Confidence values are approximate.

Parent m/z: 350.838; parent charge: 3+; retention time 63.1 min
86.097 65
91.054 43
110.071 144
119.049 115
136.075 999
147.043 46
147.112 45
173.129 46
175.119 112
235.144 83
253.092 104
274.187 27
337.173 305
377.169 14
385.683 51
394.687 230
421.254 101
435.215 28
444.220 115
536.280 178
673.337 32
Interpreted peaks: 110.071 (imm. H), 136.075 (imm. Y), 175.119 (y1), 235.144 (a2), 253.092 (int(DH)), 274.187 (y2), 337.173 (y5^2), 385.683 (y6-H2O^2), 394.687 (y6^2), 421.254 (y3), 435.215 (y7-H2O^2), 444.220 (y7^2), 536.280 (y4), 673.337 (y5)
Suggested sequence: YVDHDFVR
Confidence: 0.99
Mods: none; Elemental formula: C48H67N13O14; Backbone bonds with an ion: 7 of 7; Species: Pseudomonas putida; Observed mass: 1049.492 Da; Order not fixed by the main ion series: none

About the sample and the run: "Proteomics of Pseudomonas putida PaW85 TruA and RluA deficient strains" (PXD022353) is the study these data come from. The sample was prepared from Pseudomonas putida KT2440. For digestion, trypsin was used. Note that the instrument was LTQ Orbitrap XL.